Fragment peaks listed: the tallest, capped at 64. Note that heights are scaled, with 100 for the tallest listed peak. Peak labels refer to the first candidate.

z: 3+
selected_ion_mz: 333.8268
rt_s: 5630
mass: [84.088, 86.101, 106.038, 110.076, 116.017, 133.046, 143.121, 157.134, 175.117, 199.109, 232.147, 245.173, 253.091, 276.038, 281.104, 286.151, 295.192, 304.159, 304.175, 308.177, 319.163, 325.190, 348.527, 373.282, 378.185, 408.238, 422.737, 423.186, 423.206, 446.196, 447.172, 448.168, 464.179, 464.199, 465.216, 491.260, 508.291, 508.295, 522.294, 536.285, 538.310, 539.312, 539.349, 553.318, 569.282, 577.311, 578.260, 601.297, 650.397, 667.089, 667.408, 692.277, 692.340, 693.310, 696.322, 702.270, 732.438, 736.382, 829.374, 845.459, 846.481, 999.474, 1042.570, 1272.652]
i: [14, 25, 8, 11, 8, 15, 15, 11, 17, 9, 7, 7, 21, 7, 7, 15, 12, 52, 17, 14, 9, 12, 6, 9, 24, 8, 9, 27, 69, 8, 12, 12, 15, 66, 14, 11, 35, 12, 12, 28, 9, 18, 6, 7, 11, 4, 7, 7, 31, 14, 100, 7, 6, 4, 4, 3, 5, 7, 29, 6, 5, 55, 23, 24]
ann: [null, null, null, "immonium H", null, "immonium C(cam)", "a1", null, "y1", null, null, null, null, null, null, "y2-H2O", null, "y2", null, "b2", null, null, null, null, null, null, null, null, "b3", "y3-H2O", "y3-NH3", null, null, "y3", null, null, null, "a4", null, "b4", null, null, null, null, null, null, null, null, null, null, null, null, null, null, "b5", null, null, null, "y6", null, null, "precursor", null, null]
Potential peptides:
1) [Carbamidomethyl]-IHDLC[Carbamidomethyl]ER (prob. 80%)
2) IH[Carbamidomethyl]DLC[Carbamidomethyl]ER (prob. 5%)

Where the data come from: Recorded for this sample: organism: Helicobacter pylori. The proteins had been digested by trypsin.